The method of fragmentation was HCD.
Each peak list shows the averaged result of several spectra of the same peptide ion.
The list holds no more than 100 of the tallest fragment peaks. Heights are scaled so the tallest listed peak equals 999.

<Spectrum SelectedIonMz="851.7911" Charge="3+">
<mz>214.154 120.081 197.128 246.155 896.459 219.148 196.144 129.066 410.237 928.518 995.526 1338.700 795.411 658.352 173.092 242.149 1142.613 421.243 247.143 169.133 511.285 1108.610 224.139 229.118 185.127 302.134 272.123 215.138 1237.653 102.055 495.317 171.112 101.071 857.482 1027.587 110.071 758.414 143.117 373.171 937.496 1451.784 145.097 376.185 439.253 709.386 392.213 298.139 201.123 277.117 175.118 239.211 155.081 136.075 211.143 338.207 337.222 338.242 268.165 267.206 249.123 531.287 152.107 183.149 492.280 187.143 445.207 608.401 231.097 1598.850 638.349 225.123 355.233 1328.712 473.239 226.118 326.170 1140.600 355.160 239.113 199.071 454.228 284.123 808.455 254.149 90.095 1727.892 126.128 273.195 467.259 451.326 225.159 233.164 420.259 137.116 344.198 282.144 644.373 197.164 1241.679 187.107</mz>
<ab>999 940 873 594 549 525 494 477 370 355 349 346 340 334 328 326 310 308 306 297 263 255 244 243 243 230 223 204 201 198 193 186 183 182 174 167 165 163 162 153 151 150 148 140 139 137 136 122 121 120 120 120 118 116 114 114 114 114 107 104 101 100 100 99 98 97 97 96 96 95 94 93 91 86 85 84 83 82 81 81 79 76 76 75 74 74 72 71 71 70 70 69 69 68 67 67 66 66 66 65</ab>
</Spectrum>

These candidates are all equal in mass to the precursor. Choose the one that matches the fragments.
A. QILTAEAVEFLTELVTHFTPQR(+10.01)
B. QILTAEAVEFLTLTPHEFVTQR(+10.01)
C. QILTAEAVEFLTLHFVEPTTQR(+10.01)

Option: A; peptide: QILTAEAVEFLTELVTHFTPQR(+10.01). Ion matches (b and y): 15 for A, 8 for B and 9 for C.

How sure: confident
Peak identities: 101.071 (a1), 102.055 (imm(E)), 110.071 (imm(H)), 120.081 (imm(F)), 143.117 (AV-CO internal), 145.097 (TA-CO internal), 155.081 (TA-H2O internal), 171.112 (AV internal), 173.092 (TA internal), 185.127 (y1), 187.143 (LT-CO internal), 197.128 (LT-H2O internal), 201.123 (VT internal), 214.154 (a2), 215.138 (LT internal), 224.139 (b2-H2O), 225.123 (b2-NH3), 226.118 (PQ internal), 229.118 (VE internal), 231.097 (TE internal), 239.113 (TH internal), 242.149 (b2), 247.143 (y4-H2O^2), 249.123 (FT internal), 272.123 (AEA internal), 277.117 (EF internal), 284.123 (TAE-H2O internal), 302.134 (TAE internal), 337.222 (b3-H2O), 338.207 (b3-NH3), 355.233 (b3), 373.171 (TAEA internal), 376.185 (VEF internal), 410.237 (y3), 439.253 (b4-NH3), 511.285 (y4), 638.349 (b6-H2O), 658.352 (y5), 709.386 (b7-H2O), 795.411 (y6), 808.455 (b8-H2O), 896.459 (y7), 937.496 (b9-H2O), 995.526 (y8), 1108.610 (y9), 1237.653 (y10), 1338.700 (y11), 1451.784 (y12), 1598.850 (y13), 1727.892 (y14)